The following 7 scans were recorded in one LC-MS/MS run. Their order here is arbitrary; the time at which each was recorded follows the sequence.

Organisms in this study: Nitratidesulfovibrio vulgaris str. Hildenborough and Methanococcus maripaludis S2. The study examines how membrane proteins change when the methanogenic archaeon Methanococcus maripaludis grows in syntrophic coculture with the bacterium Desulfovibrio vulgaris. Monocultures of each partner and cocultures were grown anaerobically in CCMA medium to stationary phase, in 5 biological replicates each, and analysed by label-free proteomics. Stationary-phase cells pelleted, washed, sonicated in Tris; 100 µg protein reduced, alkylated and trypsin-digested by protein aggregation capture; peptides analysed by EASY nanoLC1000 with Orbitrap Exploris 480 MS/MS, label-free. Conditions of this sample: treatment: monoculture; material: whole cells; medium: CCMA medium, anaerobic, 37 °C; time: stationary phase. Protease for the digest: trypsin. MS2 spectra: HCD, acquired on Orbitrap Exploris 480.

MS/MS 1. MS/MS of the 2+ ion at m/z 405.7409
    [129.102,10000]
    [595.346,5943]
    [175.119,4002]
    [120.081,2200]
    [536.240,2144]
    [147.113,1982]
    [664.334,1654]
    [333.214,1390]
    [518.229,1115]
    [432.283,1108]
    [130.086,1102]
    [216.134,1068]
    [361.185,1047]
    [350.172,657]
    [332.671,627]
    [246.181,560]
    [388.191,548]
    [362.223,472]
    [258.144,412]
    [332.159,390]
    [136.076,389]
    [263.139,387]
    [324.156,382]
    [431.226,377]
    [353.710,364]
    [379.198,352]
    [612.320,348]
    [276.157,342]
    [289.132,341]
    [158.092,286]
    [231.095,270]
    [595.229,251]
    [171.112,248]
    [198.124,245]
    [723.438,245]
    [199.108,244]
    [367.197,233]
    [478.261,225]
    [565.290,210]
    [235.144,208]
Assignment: SKYVSVK [high]
Ions assigned:
147.113	y(1)
246.181	y(2)
333.214	y(3)
432.283	y(4)
595.346	y(5)
723.438	y(6)
362.223	y(6)^2+
216.134	b(2)
379.198	b(3)
478.261	b(4)
129.102	y(1)-18
130.086	y(1)-17
353.710	y(6)-17^2+
198.124	b(2)-18
199.108	b(2)-17
361.185	b(3)-18
332.159	YVS-18 internal
350.172	YVS internal
136.076	imm(Y)
RT (min): 7.8

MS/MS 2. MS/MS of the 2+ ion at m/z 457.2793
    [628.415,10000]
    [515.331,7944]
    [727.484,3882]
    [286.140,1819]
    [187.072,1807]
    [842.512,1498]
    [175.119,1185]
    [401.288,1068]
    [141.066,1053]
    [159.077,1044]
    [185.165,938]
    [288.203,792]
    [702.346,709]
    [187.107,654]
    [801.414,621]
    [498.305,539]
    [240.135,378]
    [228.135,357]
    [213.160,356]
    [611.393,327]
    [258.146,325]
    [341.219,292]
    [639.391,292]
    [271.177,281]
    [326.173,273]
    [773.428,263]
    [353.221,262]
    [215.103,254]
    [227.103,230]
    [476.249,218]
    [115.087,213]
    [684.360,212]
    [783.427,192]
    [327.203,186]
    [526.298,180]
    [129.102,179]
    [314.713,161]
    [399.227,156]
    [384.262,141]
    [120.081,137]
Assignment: ADVLNLLR [high]
Ions assigned:
175.119	y(1)
288.203	y(2)
401.288	y(3)
515.331	y(4)
628.415	y(5)
314.713	y(5)^2+
727.484	y(6)
842.512	y(7)
187.072	b(2)
286.140	b(3)
399.227	b(4)
271.177	y(2)-17
384.262	y(3)-17
498.305	y(4)-17
611.393	y(5)-17
159.077	a(2)
258.146	a(3)
185.165	VL-28 internal
187.107	DV-28 internal
213.160	VL internal
215.103	DV internal
228.135	LN internal
327.203	VLN internal
341.219	LNL internal
RT (min): 33.0

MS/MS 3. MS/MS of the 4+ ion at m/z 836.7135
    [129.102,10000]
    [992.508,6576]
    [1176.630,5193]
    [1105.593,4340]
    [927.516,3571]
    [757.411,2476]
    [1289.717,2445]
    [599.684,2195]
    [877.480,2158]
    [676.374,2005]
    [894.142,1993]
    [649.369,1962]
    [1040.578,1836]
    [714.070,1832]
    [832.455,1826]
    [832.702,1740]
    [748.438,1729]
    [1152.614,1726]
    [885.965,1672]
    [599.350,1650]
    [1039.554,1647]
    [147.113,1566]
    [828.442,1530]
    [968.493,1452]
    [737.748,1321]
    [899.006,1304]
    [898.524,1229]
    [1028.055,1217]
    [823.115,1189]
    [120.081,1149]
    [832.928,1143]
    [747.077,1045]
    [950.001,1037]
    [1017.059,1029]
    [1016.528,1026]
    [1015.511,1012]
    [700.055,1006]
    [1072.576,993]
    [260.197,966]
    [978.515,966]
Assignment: KVEATIDLGISGKDEVDKGVIAIDEVNGAFLK [high]
Ions assigned:
147.113	y(1)
260.197	y(2)
649.369	y(6)
748.438	y(7)
877.480	y(8)
992.508	y(9)
1105.593	y(10)
1176.630	y(11)
1289.717	y(12)
1016.528	y(19)^2+
1152.614	y(22)^2+
1039.554	y(30)^3+
1072.576	y(31)^3+
757.411	b(7)
927.516	b(9)
828.442	b(16)^2+
885.965	b(17)^2+
950.001	b(18)^2+
978.515	b(19)^2+
1028.055	b(20)^2+
747.077	b(22)^3+
823.115	b(24)^3+
129.102	y(1)-18
832.455	prec-17^4+
120.081	imm(F)
832.702	prec-17^4+ isotope
RT (min): 37.3

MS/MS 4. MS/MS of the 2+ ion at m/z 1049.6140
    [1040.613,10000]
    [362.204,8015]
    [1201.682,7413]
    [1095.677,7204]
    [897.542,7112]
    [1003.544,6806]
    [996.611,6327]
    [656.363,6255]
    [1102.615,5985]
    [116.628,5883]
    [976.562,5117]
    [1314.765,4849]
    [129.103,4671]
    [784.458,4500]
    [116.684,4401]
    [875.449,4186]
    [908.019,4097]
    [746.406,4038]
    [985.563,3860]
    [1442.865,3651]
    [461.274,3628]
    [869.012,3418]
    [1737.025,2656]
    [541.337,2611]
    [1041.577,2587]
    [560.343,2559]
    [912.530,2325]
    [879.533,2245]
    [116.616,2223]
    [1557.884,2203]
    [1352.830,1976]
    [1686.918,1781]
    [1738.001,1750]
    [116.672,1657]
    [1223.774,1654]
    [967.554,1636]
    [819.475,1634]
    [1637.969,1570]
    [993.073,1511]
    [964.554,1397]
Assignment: IGIKEDKIVVKEGEVVSQK [high]
Ions assigned:
362.204	y(3)
461.274	y(4)
560.343	y(5)
746.406	y(7)
875.449	y(8)
1003.544	y(9)
1102.615	y(10)
1201.682	y(11)
1314.765	y(12)
1442.865	y(13)
1557.884	y(14)
1686.918	y(15)
908.019	y(16)^2+
964.554	y(17)^2+
993.073	y(18)^2+
541.337	b(5)
656.363	b(6)
784.458	b(7)
897.542	b(8)
996.611	b(9)
1095.677	b(10)
1223.774	b(11)
1352.830	b(12)
1637.969	b(15)
819.475	b(15)^2+
1737.025	b(16)
869.012	b(16)^2+
912.530	b(17)^2+
976.562	b(18)^2+
129.103	y(1)-18
879.533	b(8)-18
967.554	b(18)-18^2+
1040.613	prec-18^2+
RT (min): 17.7

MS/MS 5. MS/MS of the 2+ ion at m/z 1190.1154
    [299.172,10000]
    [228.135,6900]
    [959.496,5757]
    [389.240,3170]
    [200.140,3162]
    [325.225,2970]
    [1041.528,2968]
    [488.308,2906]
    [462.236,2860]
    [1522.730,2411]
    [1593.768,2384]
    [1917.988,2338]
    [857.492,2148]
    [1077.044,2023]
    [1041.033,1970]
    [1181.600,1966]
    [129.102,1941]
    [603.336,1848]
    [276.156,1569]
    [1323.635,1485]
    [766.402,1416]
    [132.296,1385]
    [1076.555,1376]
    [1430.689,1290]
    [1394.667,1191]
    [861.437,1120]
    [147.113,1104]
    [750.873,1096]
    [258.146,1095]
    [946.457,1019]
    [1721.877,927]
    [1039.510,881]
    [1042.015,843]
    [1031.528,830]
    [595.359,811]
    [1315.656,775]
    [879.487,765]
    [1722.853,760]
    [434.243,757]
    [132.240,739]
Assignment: NIAYPVKAGAAGEEELYDVLEK [high]
Ions assigned:
147.113	y(1)
276.156	y(2)
389.240	y(3)
488.308	y(4)
603.336	y(5)
766.402	y(6)
879.487	y(7)
1323.635	y(11)
1394.667	y(12)
1522.730	y(14)
1593.768	y(15)
1721.877	y(16)
861.437	y(16)^2+
1917.988	y(18)
959.496	y(18)^2+
1041.033	y(19)^2+
1076.555	y(20)^2+
228.135	b(2)
299.172	b(3)
462.236	b(4)
857.492	b(8)
750.873	b(15)^2+
946.457	b(18)^2+
129.102	y(1)-18
258.146	y(2)-18
200.140	a(2)
434.243	a(4)
1181.600	prec-17^2+
325.225	PVK internal
1041.528	y(19)^2+ isotope
RT (min): 35.0

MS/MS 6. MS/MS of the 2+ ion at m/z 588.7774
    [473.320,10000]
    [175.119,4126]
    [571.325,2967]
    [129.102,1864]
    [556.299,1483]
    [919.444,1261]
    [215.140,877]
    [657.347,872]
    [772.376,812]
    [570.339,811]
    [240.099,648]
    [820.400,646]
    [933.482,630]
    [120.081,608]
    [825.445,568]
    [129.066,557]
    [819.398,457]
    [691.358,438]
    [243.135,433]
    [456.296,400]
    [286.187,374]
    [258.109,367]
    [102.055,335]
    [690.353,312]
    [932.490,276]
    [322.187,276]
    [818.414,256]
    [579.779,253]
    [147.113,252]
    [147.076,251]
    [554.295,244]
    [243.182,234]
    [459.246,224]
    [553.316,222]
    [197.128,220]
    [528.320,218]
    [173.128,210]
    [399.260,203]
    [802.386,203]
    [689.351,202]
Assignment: EQFDTPHFR [high]
Ions assigned:
175.119	y(1)
322.187	y(2)
459.246	y(3)
556.299	y(4)
657.347	y(5)
772.376	y(6)
919.444	y(7)
258.109	b(2)
240.099	b(2)-18
102.055	a(1)
120.081	imm(F)
RT (min): 19.6

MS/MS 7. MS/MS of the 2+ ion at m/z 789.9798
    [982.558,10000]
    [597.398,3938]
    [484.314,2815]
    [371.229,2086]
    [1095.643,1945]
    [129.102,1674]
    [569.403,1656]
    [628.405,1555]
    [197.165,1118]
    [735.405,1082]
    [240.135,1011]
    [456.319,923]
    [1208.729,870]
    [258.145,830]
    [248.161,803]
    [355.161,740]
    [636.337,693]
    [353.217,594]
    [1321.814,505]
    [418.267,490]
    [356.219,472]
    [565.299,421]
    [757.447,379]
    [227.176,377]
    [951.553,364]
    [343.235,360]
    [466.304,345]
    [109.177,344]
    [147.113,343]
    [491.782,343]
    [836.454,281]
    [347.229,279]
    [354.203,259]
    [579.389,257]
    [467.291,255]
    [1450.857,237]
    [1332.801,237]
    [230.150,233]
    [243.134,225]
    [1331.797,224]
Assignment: KEIIIPQEPIAVTK [high]
Ions assigned:
147.113	y(1)
248.161	y(2)
347.229	y(3)
418.267	y(4)
628.405	y(6)
757.447	y(7)
982.558	y(9)
491.782	y(9)^2+
1095.643	y(10)
1208.729	y(11)
1321.814	y(12)
1450.857	y(13)
258.145	b(2)
371.229	b(3)
484.314	b(4)
597.398	b(5)
951.553	b(8)
1331.797	b(12)
129.102	y(1)-18
240.135	b(2)-18
353.217	b(3)-18
354.203	b(3)-17
466.304	b(4)-18
467.291	b(4)-17
579.389	b(5)-18
230.150	a(2)
343.235	a(3)
456.319	a(4)
569.403	a(5)
227.176	II internal
243.134	EI internal
355.161	PQE internal
356.219	EII internal
565.299	PQEPI internal
636.337	PQEPIA internal
1332.801	b(12) isotope
RT (min): 24.9